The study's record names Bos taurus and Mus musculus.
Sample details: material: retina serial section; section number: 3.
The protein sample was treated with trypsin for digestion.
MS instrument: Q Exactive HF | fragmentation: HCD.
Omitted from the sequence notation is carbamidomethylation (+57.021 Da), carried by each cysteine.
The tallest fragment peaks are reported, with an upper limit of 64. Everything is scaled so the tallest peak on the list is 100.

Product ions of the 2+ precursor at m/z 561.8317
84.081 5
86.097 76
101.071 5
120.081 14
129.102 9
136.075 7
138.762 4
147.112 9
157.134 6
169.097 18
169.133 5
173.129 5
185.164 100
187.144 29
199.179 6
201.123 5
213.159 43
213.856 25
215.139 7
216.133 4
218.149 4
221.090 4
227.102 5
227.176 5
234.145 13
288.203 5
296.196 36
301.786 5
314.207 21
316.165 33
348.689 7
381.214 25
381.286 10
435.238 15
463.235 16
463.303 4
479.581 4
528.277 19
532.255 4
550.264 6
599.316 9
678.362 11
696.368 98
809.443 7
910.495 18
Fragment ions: {"imm(K-NH3)": 84.081, "imm(L/I)": 86.097, "imm(F)": 120.081, "y1-H2O": 129.102, "y1": 147.112, "int PA": 169.097, "int VT-CO": 173.129, "a2": 185.164, "int TI-CO": 187.144, "int VT": 201.123, "b2": 213.159, "int TI": 215.139, "y2-H2O": 216.133, "y2": 234.145, "b3-H2O": 296.196, "b3": 314.207, "int PAF": 316.165, "y6 2+": 348.689, "y3": 381.214, "int PAFF": 463.235, "y4": 528.277, "int PAFFS": 550.264, "y5": 599.316, "y6-H2O": 678.362, "y6": 696.368, "y7": 809.443, "y8": 910.495}
Candidate sequences:
  LVTIPAFFSK 99%
Modified residues: none; Elemental formula: C56H87N11O13; Calculated mass: 1121.6485 Da; Mass error: +0.3 ppm; Share of listed intensity explained: 84%; Cleavages seen: 8 of 9; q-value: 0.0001; Neutral mass: 1121.649 Da; Stretches of unproven order: L1-V2